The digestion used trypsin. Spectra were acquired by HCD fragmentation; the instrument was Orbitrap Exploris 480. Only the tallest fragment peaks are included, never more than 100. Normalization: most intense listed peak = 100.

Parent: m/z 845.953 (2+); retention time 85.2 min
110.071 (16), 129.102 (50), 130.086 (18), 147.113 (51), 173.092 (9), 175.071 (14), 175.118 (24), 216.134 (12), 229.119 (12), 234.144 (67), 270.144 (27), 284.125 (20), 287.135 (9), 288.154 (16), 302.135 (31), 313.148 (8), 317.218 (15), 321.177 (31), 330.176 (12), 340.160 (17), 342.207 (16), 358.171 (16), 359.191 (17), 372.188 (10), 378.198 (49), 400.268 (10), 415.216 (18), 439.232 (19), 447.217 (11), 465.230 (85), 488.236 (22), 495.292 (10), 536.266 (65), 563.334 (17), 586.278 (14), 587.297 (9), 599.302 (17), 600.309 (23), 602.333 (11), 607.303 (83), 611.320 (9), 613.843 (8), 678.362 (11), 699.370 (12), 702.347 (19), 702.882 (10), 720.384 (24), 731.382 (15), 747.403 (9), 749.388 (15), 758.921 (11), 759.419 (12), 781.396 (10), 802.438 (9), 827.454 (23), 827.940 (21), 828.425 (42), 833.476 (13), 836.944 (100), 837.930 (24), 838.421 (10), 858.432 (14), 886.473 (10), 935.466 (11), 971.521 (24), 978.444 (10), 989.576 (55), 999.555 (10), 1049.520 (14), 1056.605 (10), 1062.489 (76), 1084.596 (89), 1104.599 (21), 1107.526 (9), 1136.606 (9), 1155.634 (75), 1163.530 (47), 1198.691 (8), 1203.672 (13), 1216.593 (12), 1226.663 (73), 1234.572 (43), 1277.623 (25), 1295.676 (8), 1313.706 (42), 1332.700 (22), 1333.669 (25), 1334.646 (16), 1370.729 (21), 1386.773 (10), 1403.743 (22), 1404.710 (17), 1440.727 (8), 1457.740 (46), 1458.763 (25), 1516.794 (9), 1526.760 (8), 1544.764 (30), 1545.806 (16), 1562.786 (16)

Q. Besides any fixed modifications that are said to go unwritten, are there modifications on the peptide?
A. No, none to report.

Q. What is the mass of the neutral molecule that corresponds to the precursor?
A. The value is 1689.891 Da, the product of (m/z − 1.00728) and 2.

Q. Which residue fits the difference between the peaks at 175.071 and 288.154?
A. The distance between the peaks is 113.083, which fits the residue mass of leucine or isoleucine (L/I), 113.084.

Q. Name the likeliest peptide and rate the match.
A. SSLAEVDRLLAASGSSK (prob. 99%)

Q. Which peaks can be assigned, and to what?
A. 836.944 [prec-H2O++] | 1084.596 [b10+] | 465.230 [y5+] | 607.303 [y7+] | 1155.634 [b11+] | 1226.663 [b12+] | 234.144 [y2+] | 536.266 [y6+] | 989.576 [y10+] | 147.113 [y1+] | 129.102 [y1-H2O+] | 378.198 [y4+] | 1457.740 [b15+] | 1313.706 [b13+] | 321.177 [y3+] | 1544.764 [b16+] | 270.144 [b3-H2O+] | 720.384 [y8+] | 971.521 [b9+] | 488.236 [b5+] | 1403.743 [y14+] | 1332.700 [y13+] | 1370.729 [b14+] | 1104.599 [y11+] | 130.086 [y1-NH3+] | 359.191 [b4+] | 288.154 [b3+] | 175.071 [b2+] | 858.432 [b8+] | 833.476 [y9+] | 1203.672 [y12+] | 216.134 [y2-H2O+] | 229.119 [int. EV] | 759.419 [y15++ 13C] | 758.921 [y15++] | 602.333 [y12++] | 447.217 [y5-H2O+] | 495.292 [y10++] | 1056.605 [a10+] | 1516.794 [a16+] | 587.297 [b6+] | 287.135 [int. AASG] | 802.438 [y16++] | 613.843 [b12++] | 1295.676 [b13-H2O+] | 1526.760 [b16-H2O+] | 1440.727 [b15-NH3+]
Apparently also in the isolation window: ATEILDNWADYRPK (2+, m/z 846.42): 173.092 [b2+] | 302.135 [b3+] | 400.268 [y3+] | 415.216 [b4+] | 749.388 [y6+] | 935.466 [y7+] | 1049.520 [y8+] | 1277.623 [y10+]